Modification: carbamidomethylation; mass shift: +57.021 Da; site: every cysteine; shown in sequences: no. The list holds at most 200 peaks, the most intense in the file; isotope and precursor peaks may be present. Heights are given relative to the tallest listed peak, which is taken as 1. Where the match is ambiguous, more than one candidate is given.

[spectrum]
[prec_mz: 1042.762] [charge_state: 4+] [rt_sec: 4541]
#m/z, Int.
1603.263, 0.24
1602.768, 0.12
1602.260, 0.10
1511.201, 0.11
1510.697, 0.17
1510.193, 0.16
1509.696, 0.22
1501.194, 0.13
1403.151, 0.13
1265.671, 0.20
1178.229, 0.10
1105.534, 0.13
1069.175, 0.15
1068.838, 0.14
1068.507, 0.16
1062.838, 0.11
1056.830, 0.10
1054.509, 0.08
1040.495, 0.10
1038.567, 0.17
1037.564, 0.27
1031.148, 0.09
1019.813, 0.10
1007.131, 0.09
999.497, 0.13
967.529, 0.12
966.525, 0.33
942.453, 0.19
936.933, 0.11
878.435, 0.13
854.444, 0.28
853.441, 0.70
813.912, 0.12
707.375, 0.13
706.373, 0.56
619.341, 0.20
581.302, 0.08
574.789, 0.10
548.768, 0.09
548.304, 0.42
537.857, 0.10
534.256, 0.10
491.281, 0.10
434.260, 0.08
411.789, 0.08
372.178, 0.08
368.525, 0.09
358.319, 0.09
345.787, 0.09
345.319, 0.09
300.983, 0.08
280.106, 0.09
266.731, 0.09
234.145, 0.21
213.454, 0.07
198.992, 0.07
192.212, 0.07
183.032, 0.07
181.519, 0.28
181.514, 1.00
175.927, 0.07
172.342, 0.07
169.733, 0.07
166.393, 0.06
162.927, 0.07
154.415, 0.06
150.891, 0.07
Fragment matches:
- y2, 234.145
- y4, 434.260
- y5, 491.281
- y6, 548.304
- y7, 619.341
- y8, 706.373
- y9, 853.441
- y10, 966.525
- y11, 1037.564
- y13, 1265.671
- b11++, 581.302
- b17++, 942.453
- b27++, 1509.696
- b20-NH3++, 1105.534
- b27-NH3++, 1501.194
- int. IEE, 372.178
- y8 M+1, 707.375
- y9 M+1, 854.444
- y10 M+1, 967.529
- y11 M+1, 1038.567
- b27++ M+1, 1510.193
- b27++ M+2, 1510.697
- b27++ M+3, 1511.201
Interpretation: SAGKKQEFEGVSYTIEELTENSFNDVDIALFSAGGSISK
Conf.: 0.90
PTMs: none
Elemental formula: C183H283N45O66
Matched intensity: 48%
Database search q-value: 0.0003
Source protein: aspartate-semialdehyde dehydrogenase (CHLRE_09g389689v5, A8J173)
Taxon: Chlamydomonas reinhardtii
Precursor neutral mass: 4167.019 Da

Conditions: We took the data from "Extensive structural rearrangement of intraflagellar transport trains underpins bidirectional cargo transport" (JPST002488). The sample was taken from Chlamydomonas reinhardtii. Sample details: strain: CC-4422 (dhc1b-3, mt+); genotype: dhc1b-3 temperature-sensitive dynein-2 heavy chain mutant; material: cilia; treatment: 34 °C for 10 hours, in situ DSSO cross-linking; medium: Tris-acetate-phosphate (TAP); extract: DSSO cross-linked peptides, size exclusion chromatography fraction; fraction: SEC B2. Digestion protease: trypsin. The spectra were recorded on Orbitrap Eclipse.